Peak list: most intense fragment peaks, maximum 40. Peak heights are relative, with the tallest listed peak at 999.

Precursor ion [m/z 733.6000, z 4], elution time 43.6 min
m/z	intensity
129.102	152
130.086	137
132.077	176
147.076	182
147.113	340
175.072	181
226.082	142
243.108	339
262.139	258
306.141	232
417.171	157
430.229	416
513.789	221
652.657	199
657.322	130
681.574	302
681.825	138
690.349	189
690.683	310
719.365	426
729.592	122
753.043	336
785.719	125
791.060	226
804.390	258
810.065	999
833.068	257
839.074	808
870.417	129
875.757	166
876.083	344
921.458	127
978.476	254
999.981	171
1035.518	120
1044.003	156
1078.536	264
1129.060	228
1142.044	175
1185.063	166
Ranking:
- SSNQSGNTSLNASGAERDEARGAGLAPADK (prob. 90%)
Mods: none | Formula: C115H191N41O49 | Explained intensity: 67% | Backbone bonds with an ion: 13 of 29 | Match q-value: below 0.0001 | From protein: Enhancer of mRNA-decapping protein 4 isoform X1 (LOC113501101, A0A7E5WB31) | Position in protein: 896-925 | Organism: Trichoplusia ni
Assigned peaks:
147.113	y1 +K
262.139	y2 +D
430.229	y4 +PA
513.789	y11++
921.458	y19++
978.476	y20++ +N
652.657	y20+++
690.349	y21+++ +L
1078.536	y22++ +S
719.365	y22+++
1129.060	y23++ +T
753.043	y23+++
791.060	y24+++ +N
810.065	y25+++ +G
839.074	y26+++ +S
175.072	b2 +SS
417.171	b4 +NQ
129.102	y1-H2O
130.086	y1-NH3
147.076	a2
243.108	int(NQ)
690.683	y21+++ M+1

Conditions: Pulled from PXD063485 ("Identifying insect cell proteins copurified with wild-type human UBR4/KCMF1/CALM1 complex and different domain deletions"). The sample was prepared from Trichoplusia ni. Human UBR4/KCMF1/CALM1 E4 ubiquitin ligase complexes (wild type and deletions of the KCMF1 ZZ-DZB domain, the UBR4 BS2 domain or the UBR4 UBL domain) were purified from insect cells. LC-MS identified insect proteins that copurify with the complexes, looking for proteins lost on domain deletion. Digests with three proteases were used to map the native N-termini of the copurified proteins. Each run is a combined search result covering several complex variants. Peptides were generated by digestion with trypsin. The peptide ions were fragmented by HCD; the mass spectrometer was Orbitrap Exploris 480.